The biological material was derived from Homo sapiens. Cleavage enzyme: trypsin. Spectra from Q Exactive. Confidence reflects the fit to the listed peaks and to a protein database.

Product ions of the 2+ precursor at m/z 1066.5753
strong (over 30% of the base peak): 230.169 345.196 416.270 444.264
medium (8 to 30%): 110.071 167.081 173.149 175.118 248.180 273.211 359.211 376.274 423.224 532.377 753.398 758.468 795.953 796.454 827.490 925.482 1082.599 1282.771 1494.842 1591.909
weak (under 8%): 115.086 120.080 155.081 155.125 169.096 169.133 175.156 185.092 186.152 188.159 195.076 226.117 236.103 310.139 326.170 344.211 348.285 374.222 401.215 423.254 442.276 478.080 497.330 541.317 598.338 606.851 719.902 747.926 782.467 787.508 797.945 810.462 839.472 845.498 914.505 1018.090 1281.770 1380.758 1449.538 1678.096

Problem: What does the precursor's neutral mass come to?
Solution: The m/z less the proton mass (1.00728), all multiplied by 2, is 2131.136 Da.

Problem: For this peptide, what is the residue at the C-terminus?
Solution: K = lysine.

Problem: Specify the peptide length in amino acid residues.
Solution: Its length is 14 residues.

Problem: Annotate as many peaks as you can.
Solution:
| m/z | ion |
|---|---|
| 376.27 | y1 +K[TMT6plex] |
| 532.38 | y2 +R |
| 758.47 | y4 +PE |
| 925.48 | y5 +S[Phospho] |
| 345.20 | b1 +[TMT6plex]-D |
| 444.26 | b2 +V |
| 541.32 | b3 +P |
| 753.40 | b5 +PD |
| 827.49 | y5-H3PO4 |
| 1281.77 | y9-H3PO4 |
| 795.95 | y12-H3PO4++ |
| 845.50 | y13-H3PO4++ |
| 416.27 | a2 |
| 310.14 | internal PPD |
| 326.17 | internal PDI |
| 423.22 | internal PPDI |
| 230.17 | cleaved tag |
| 796.45 | y12-H3PO4++ isotope |
| 1282.77 | y9-H3PO4 isotope |

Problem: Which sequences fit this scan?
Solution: {"[TMT6plex]-DVPPDILLDS[Phospho]PERK[TMT6plex]": 0.99}

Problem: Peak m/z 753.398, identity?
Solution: That peak, m/z 753.398, is b5: the first 5 residues (DVPPD), charge 1+.

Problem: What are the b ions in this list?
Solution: b1, b2, b3 and b5.

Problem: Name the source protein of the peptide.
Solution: Nipped-B-like protein (NIPBL, Q6KC79), residues 309 to 322.

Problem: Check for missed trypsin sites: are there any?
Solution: The missed-cleavage count is 1, with no cut after R13.